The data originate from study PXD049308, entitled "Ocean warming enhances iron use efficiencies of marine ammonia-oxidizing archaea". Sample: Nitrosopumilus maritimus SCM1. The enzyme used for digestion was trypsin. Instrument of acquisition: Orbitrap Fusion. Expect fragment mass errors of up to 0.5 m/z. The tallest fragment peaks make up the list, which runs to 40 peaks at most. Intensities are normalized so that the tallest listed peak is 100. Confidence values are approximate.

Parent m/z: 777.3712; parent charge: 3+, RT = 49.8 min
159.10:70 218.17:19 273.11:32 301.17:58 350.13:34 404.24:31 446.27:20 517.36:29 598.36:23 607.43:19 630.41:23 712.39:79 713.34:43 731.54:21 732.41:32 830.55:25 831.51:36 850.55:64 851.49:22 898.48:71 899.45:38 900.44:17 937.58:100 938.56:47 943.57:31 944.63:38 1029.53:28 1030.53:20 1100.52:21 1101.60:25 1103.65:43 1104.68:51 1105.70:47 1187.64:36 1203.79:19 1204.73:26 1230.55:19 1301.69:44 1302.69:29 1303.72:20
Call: HYPSINWMNSYSGYLADIAK, 0.99
PTMs: none
Formula: C107H152N26O31S
Precursor error: +3.4 ppm
Share of listed intensity explained: 64%
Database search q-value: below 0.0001
Precursor neutral mass: 2329.092 Da
Order not fixed by the main ion series: H1-Y2, P3-I5, G13-Y14, D17-I18, A19-K20
Fragment matches:
937.58: y_9
712.39: b_6
898.48: b_7
159.10: W immonium
850.55: y_8
301.17: b_2
938.56: y_9+i
1301.69: y_12
713.34: b_6+i
899.45: b_7+i
1187.64: y_11
273.11: a_2
1302.69: y_12+i
517.36: y_5
1029.53: b_8
598.36: b_5
630.41: y_6
851.49: y_8+i
1100.52: y_10
446.27: y_4
1030.53: b_8+i
1230.55: b_10
218.17: y_2